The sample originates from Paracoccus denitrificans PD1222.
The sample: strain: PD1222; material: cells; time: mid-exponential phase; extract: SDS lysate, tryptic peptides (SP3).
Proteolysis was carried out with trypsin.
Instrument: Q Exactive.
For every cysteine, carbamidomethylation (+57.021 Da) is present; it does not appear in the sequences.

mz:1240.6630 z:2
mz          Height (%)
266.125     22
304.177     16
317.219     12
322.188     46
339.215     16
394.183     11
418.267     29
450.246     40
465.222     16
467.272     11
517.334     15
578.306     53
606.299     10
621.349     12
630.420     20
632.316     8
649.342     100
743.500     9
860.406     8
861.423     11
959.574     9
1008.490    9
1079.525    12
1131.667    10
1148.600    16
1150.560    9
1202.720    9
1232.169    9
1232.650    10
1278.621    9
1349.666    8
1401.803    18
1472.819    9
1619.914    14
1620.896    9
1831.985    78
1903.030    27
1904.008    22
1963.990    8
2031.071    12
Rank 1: AIHQQAPDFAAQATASEILVTGIK
Estimated confidence: very strong, 99%
Other possibilities: none
Formula: C110H178N30O35
Cleavages seen: 17 of 23
Protein match: ATP synthase subunit beta (atpD, A1B8P0)
Location: 110-133
Protein's organism: Paracoccus denitrificans
Neutral mass: 2479.311 Da
Peak assignments: 266.125: int HQ | 304.177: b3-H2O | 317.219: y3 | 322.188: b3 | 394.183: int HQQ | 418.267: y4 | 450.246: b4 | 465.222: int HQQA | 517.334: y5 | 578.306: b5 | 621.349: a6 | 630.420: y6 | 632.316: b6-NH3 | 649.342: b6 | 743.500: y7 | 860.406: b17-H2O(2+) | 861.423: b8 | 959.574: y9 | 1008.490: b9 | 1079.525: b10 | 1131.667: y11 | 1148.600: y22(2+) | 1150.560: b11 | 1278.621: b12 | 1349.666: b13 | 1401.803: y14 | 1472.819: y15 | 1619.914: y16 | 1831.985: y18 | 1903.030: y19 | 1963.990: b19 | 2031.071: y20